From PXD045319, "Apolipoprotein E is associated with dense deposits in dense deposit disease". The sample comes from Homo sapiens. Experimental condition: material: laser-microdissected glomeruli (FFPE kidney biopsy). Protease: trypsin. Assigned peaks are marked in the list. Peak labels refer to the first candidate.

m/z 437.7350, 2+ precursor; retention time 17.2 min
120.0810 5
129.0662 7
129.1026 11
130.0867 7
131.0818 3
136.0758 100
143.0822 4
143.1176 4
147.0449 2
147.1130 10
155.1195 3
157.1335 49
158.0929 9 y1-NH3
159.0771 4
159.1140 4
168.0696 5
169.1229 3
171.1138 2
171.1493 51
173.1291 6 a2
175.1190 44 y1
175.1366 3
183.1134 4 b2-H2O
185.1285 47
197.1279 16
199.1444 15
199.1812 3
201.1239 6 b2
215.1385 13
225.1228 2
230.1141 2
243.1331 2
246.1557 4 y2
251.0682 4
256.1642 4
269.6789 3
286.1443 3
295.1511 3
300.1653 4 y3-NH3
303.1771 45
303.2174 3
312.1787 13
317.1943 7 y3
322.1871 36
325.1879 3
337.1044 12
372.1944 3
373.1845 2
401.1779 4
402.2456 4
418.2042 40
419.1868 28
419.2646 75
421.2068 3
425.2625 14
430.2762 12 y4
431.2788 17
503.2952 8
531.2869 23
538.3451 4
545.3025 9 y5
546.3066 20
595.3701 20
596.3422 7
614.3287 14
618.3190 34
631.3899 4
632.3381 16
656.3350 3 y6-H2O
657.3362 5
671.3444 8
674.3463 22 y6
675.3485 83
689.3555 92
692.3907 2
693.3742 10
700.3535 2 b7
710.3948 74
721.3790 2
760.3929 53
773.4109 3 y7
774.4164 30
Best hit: TVEDIAAR
How sure: fairly high
Monoisotopic mass: 873.4556 Da | Share of listed intensity explained: 10% | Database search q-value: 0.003 | Precursor neutral mass: 873.455 Da | Termini: one end was not made by the enzyme | Order not shown by the fragments: none